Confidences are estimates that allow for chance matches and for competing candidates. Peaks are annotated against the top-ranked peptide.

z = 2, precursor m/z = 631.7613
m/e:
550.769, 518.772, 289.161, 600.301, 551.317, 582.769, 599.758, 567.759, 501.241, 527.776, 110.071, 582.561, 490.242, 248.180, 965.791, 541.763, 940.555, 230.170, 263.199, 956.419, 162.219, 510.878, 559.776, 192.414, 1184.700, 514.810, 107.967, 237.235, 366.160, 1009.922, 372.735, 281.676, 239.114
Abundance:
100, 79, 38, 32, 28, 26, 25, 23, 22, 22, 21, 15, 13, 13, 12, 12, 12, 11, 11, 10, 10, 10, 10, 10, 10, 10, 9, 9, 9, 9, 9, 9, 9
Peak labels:
230.170 → cleaved tag
289.161 → y3
501.241 → y5
582.769 → prec-H3PO4^2
599.758 → prec-CH4SO^2
Sequence: [TMT6plex]-M[Oxidation]AM[Oxidation]S[Phospho]PDGGR
Match confidence: fairly confident, 90%
PTMs: a TMT 6/10/11-plex tag on the N-terminus, oxidation on M1, oxidation on M3 and phosphorylation on S4 | Elemental formula: C43[13C]4H81N13[15N]O20PS2 | Monoisotopic mass: 1261.5035 Da | Share of listed intensity explained: 19% | Bonds covered: 2 of 8 | Protein: Zinc finger CCCH domain-containing protein 18 (zc3h18, Q1LUE5) | Position in protein: 1037-1045 | Species: Danio rerio | Neutral mass: 1261.508 Da | Order not shown by the fragments: M1-S4, P5-D6, G7-R9

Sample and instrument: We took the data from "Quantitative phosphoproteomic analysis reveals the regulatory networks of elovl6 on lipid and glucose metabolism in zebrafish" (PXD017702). Organism of origin: Danio rerio. Experimental condition: material: liver; extract: IMAC phosphopeptide enrichment; tmt mix: wild type and elovl6 knockout livers. Proteolysis was carried out with trypsin. Peptides were fragmented with HCD and the spectra were recorded on Q Exactive Plus.